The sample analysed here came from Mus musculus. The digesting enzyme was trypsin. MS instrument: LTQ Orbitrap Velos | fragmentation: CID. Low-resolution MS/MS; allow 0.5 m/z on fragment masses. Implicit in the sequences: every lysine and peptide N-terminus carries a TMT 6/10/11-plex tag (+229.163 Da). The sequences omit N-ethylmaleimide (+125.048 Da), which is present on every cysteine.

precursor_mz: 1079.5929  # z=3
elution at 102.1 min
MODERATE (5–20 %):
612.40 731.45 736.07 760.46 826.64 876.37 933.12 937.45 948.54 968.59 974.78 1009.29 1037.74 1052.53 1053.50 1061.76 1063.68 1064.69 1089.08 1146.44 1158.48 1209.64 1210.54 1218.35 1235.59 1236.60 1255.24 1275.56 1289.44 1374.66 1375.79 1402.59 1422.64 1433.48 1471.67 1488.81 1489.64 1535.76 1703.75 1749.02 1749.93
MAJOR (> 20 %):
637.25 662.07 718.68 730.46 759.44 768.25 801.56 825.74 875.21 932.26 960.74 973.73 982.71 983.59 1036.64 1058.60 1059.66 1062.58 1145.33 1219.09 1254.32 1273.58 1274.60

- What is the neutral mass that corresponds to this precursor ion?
  The expression (m/z − 1.00728) × 3 evaluates to 3235.757 Da.

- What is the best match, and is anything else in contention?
  1) KNFEVMDLVDVNTPDLM[Oxidation]APVSAK (very high, 99%)

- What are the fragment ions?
  662.07 (b7(2+)); 718.68 (b8(2+)); 730.46 (y5); 731.45 (y5 isotope); 736.07 (y12-H2O(2+)); 768.25 (b9(2+)); 801.56 (y6); 825.74 (b10(2+)); 875.21 (b11(2+)); 932.26 (b12(2+)); 948.54 (y7); 973.73 (b13-H2O(2+)); 982.71 (b13(2+)); 1058.60 (b5-H2O); 1061.76 (y8); 1145.33 (b16(2+)); 1209.64 (b17-H2O(2+)); 1219.09 (b17(2+)); 1254.32 (b18(2+)); 1273.58 (y10); 1274.60 (y10 isotope); 1374.66 (y11); 1375.79 (y11 isotope); 1488.81 (y12); 1749.02 (b11); 1749.93 (b11 isotope)

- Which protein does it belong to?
  Thioredoxin-interacting protein (Txnip, Q8BG60), residues 142 to 164.

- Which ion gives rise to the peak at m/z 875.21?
  The annotation at m/z 875.21 is b11(2+), which stands for the first 11 residues (KNFEVMDLVDV), charge 2+.

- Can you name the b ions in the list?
  b7, b8, b9, b10, b11, b12, b13, b16, b17 and b18.